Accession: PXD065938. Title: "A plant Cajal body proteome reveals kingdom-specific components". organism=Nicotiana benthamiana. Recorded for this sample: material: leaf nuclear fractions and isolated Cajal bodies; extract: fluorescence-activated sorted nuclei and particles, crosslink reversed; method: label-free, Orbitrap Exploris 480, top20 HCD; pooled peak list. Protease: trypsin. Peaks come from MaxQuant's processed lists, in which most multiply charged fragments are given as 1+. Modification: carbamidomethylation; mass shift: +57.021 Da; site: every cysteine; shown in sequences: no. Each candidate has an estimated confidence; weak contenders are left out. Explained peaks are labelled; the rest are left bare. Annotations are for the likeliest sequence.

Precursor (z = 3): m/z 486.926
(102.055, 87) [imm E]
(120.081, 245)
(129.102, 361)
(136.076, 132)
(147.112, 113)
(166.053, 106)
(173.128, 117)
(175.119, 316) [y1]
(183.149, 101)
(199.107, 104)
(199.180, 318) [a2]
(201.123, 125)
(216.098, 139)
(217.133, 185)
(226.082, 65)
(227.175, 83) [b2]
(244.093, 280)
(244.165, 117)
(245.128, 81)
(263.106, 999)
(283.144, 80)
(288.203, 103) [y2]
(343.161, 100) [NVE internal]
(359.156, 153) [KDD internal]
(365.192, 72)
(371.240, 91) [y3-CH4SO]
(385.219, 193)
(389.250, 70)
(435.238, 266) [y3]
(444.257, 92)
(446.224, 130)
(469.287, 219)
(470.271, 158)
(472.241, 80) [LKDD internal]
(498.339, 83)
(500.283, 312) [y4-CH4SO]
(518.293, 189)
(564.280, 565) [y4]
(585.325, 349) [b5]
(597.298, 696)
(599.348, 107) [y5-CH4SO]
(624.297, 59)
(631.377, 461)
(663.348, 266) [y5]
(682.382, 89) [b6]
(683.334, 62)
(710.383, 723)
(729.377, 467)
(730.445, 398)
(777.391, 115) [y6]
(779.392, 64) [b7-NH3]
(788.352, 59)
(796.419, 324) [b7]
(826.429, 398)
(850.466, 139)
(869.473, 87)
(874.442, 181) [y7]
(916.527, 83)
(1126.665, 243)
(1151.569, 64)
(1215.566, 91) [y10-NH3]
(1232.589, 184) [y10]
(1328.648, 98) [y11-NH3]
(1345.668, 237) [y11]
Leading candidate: LLKDDPNVEM(+15.99)IR (confidence 0.99)
Modifications: oxidation on M10
Formula: C62H107N17O21S
Calculated monoisotopic mass: 1457.7548 Da
Matched intensity: 35%
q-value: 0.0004
Protein match: Uncharacterized protein LOC107808140 isoform X1 (LOC107808140, A0AC58T0R1)
Location: 299-310
Precursor neutral mass: 1457.756 Da
Stretches of unproven order: K3-D5